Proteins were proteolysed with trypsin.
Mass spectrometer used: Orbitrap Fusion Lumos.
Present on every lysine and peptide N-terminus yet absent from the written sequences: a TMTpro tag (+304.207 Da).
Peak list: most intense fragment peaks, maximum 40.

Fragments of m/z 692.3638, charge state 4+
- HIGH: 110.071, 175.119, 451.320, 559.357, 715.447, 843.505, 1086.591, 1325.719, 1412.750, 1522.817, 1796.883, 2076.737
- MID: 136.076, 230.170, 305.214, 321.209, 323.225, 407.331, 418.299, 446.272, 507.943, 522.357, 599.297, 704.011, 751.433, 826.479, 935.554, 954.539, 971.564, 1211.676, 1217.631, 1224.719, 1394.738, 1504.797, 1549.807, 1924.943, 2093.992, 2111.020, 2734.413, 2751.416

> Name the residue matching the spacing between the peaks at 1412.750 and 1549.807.
The peaks are 137.057 apart, matching histidine (H) with residue mass 137.059.

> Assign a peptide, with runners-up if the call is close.
TRPEFYLNSHMDQQGVISAIR
Estimated confidence: 99%

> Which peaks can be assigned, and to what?
175.119 y1+; 446.272 y4+; 559.357 y5+; 715.447 y7+; 843.505 y8+; 971.564 y9+; 1086.591 y10+; 1217.631 y11+; 1211.676 b7+; 1325.719 b8+; 1412.750 b9+; 1549.807 b10+; 599.297 b12+++; 826.479 y8-NH3+; 954.539 y9-NH3+; 321.209 b3-H2O++; 1394.738 b9-H2O+; 110.071 Imm-H; 136.076 Imm-Y; 305.214 cleaved tag

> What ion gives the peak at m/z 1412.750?
At m/z 1412.750 the ion is b9+, which denotes the first 9 residues (TRPEFYLNS), charge 1+.

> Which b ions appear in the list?
b7, b8, b9, b10 and b12.